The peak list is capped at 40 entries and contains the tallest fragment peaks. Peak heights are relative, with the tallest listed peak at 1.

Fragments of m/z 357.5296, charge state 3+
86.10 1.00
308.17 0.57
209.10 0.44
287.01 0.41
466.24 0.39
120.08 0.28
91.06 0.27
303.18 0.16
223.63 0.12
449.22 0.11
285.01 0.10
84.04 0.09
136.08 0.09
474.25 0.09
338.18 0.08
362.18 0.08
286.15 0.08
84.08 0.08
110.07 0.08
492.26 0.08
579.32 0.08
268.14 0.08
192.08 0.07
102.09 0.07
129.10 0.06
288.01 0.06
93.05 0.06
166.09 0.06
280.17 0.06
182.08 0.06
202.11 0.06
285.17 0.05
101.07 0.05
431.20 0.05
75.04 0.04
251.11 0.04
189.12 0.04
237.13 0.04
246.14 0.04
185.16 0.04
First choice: AHVPSLQRY, 99%
Modifications: none; Chemical formula: C48H75N15O13; Calculated mass: 1069.5669 Da; Error: +0.1 ppm; Matched intensity: 61%; Bonds covered: 6 of 8; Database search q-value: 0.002; Observed mass: 1069.567 Da; Stretches of unproven order: A1-H2, P4-S5
Assignments:
imm. Q-NH3 84.04
imm. L/I 86.10
imm. Q 101.07
imm. H 110.07
imm. Y 136.08
y1 182.08
b2 209.10
HV internal 237.13
QR internal 285.17
b6^2 303.18
b3 308.17
y2 338.18
y3-NH3 449.22
y3 466.24
b5-H2O 474.25
b5 492.26
y4 579.32

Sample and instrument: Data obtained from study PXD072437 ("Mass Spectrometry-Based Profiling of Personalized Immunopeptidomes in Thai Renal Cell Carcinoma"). Organism of origin: Homo sapiens. Tissue pulverised and lysed; HLA class I complexes immunopurified with W6/32 antibody on Protein G; peptides eluted in 10% acetic acid; offline RP-HPLC into 11 pooled fractions; nano LC-MS/MS on Q Exactive, label-free. Experimental condition: material: kidney tumour tissue; clinical group: renal cell carcinoma; extract: HLA class I immunopeptides (W6/32 immunoprecipitation); fraction: 1. The peptides went into the measurement without being digested by a protease. The instrument used was Q Exactive HF.